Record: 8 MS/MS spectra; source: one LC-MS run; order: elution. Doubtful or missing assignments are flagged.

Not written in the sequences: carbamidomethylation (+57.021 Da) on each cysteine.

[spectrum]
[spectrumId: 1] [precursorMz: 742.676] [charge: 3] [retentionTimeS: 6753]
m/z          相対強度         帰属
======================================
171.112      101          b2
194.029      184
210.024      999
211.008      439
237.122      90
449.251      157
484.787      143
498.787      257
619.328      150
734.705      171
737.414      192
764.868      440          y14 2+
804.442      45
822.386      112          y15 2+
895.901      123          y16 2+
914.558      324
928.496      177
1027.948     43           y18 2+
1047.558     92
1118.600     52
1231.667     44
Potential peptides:
- VATYM(+15.99)DPDGKGQDWNLEAAK with an M+1 precursor: 0.60
- anything else: 0.40

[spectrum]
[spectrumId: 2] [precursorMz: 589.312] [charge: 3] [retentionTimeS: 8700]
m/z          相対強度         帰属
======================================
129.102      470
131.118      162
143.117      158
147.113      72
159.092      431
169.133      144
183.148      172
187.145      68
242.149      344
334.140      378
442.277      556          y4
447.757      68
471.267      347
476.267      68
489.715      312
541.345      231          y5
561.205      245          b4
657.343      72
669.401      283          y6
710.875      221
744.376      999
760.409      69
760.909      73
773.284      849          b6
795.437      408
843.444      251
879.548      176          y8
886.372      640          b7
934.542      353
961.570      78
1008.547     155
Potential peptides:
- RCEDPDLPLQVPLGR with an M+1 precursor: 0.90
Modifications: only the fixed ones

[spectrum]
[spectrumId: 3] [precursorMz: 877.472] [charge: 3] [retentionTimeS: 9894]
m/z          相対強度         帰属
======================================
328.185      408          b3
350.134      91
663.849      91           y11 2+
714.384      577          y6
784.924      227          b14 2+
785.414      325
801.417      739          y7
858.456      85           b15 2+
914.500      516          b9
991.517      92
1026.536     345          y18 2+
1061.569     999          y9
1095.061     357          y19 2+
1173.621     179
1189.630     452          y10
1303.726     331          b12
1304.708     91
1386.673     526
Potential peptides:
- VVEIHAAHGYLLHQFLSPLSNQR with an M+1 precursor: 0.65
- VVELHAAHGYLLHQFLSPLSNQR with an M+1 precursor: 0.25

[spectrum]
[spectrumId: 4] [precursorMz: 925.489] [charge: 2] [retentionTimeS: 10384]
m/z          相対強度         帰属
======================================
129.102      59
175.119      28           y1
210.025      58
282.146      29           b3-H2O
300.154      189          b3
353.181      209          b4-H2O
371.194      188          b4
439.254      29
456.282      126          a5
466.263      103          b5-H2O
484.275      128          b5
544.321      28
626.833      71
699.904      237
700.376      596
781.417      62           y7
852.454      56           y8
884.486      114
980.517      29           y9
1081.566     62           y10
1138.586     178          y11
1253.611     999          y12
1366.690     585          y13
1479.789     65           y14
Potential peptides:
- EGLALLN(+0.98)GTQASTAYALR: 0.99
Modifications: deamidation on N7

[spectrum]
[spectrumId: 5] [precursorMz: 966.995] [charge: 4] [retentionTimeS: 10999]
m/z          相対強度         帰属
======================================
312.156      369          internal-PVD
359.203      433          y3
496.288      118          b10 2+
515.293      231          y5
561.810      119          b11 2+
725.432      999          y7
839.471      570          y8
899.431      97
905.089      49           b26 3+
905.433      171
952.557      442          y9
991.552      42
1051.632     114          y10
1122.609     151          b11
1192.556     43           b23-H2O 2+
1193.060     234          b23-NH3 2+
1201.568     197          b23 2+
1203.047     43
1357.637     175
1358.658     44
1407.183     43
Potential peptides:
- HGNKGVVSVIMPVEDM(+15.99)PHDANGTPVDVVLNPLGVPSR with an M+2 precursor: 0.75
- HGNKGVVSVIMPVEDM(+15.99)PHDAN(+0.98)GTPVDVVLNPLGVPSR with an M+1 precursor: 0.10

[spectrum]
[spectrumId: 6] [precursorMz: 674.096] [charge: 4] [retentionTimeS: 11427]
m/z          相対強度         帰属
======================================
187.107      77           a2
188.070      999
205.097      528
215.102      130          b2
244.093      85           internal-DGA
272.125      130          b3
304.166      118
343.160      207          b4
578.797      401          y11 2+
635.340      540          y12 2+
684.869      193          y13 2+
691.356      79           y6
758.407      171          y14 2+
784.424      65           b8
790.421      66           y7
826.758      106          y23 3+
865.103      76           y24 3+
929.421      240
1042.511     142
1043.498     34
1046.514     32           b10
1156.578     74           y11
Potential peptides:
- VDGAVVDKDFMFVLGATHVCQAGKK with an M+1 precursor: 0.99
Modifications: only the fixed ones

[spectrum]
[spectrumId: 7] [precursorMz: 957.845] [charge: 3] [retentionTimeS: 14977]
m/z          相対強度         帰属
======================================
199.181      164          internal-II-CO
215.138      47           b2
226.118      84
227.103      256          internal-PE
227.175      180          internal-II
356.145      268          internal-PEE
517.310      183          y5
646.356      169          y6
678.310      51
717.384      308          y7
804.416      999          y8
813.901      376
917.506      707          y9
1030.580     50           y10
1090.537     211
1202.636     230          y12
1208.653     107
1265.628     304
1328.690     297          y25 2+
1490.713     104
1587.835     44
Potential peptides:
- TLPEETLAAVKTWDLGDIISAEGTLAR with an M+1 precursor: 0.90
Modifications: none

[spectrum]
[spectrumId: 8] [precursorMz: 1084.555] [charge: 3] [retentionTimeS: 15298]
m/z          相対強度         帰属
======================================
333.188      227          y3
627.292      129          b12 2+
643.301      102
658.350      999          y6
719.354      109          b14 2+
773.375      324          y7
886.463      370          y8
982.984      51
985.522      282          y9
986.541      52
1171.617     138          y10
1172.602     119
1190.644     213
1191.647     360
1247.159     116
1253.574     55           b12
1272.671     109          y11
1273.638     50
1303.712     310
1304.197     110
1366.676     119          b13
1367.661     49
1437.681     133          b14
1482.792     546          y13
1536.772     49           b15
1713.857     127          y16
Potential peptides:
- YPEHGILGEEAGIAVGSSPLTWVLDPIDGTR with an M+2 precursor: 0.90
Modifications: none

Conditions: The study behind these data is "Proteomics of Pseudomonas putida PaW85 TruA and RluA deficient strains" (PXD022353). Organism of origin: Pseudomonas putida KT2440. Conditions of this sample: strain: PaW85 (KT2440 isogenic); material: whole cells; genotype: rluA deletion; medium: M9 glucose + casamino acids; time: mid-log phase. Protein cleavage by trypsin. MS instrument: LTQ Orbitrap XL.